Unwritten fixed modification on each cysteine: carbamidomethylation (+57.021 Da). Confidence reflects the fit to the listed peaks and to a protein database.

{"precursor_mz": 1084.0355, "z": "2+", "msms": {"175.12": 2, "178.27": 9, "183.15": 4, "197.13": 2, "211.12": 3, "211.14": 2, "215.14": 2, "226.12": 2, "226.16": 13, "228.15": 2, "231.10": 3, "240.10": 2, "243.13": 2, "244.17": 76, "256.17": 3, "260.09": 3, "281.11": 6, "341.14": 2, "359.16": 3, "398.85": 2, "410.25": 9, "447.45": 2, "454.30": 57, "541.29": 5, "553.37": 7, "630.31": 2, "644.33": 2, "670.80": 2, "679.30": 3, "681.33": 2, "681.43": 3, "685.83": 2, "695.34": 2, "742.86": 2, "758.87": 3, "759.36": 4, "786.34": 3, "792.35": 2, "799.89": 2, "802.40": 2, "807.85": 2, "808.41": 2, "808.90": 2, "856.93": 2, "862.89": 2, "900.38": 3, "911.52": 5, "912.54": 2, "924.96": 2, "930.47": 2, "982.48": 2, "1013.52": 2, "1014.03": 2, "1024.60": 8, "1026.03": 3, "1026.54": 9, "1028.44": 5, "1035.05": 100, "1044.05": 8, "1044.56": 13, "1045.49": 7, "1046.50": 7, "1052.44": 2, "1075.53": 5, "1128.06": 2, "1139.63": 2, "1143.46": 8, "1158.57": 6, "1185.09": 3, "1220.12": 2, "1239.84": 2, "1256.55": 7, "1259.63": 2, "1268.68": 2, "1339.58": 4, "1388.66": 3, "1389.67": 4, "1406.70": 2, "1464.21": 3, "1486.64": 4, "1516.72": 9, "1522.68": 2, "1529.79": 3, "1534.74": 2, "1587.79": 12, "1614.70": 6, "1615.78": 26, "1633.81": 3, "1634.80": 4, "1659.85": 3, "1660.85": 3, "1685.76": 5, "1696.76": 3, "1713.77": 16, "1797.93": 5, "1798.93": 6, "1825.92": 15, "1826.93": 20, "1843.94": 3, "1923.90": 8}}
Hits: {"ARLS(ph)MFNQDITEQVPLPK": "near certain, 99%"}
Elemental formula: C92H152N25O31PS | Monoisotopic mass: 2166.0544 Da | Precursor mass error: +0.9 ppm | Share of listed intensity explained: 77% | Neutral mass: 2166.056 Da
Peak assignments: 183.15 (internal PL-CO); 197.13 (internal VP); 211.12 (b2-NH3); 211.14 (internal PL); 215.14 (internal IT); 226.16 (y2-H2O); 228.15 (b2); 231.10 (internal TE); 244.17 (y2); 341.14 (internal TEQ-H2O); 359.16 (internal TEQ); 410.25 (b4-H3PO4); 454.30 (y4); 541.29 (b5-H3PO4); 553.37 (y5); 630.31 (b11-H3PO4²⁺); 679.30 (b11²⁺); 681.43 (y6); 758.87 (b13-H3PO4²⁺); 759.36 (b13-H3PO4²⁺ iso1); 786.34 (b6); 802.40 (b7-H3PO4); 807.85 (b13²⁺); 808.41 (b14-H3PO4²⁺); 808.90 (b14-H3PO4²⁺ iso1); 900.38 (b7); 911.52 (y8); 930.47 (b8-H3PO4); 1024.60 (y9); 1028.44 (b8); 1035.05 (p-H3PO4²⁺); 1045.49 (b9-H3PO4); 1046.50 (b9-H3PO4 iso1); 1075.53 (p-NH3²⁺); 1139.63 (y10); 1143.46 (b9); 1158.57 (b10-H3PO4); 1256.55 (b10); 1259.63 (b11-H3PO4); 1339.58 (b11-H2O); 1388.66 (b12-H3PO4); 1389.67 (b12-H3PO4 iso1); 1486.64 (b12); 1516.72 (b13-H3PO4); 1614.70 (b13); 1615.78 (b14-H3PO4); 1659.85 (y14); 1660.85 (y14 iso1); 1685.76 (a14); 1713.77 (b14); 1825.92 (b16-H3PO4); 1826.93 (b16-H3PO4 iso1); 1923.90 (b16)

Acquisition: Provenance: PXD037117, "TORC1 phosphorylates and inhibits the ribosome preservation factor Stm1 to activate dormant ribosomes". The study covers Saccharomyces cerevisiae and Homo sapiens. Conditions of this sample: extract: phosphopeptides (Fe(III)-IMAC enrichment). The mass spectrometer used for acquisition was Orbitrap Fusion Lumos.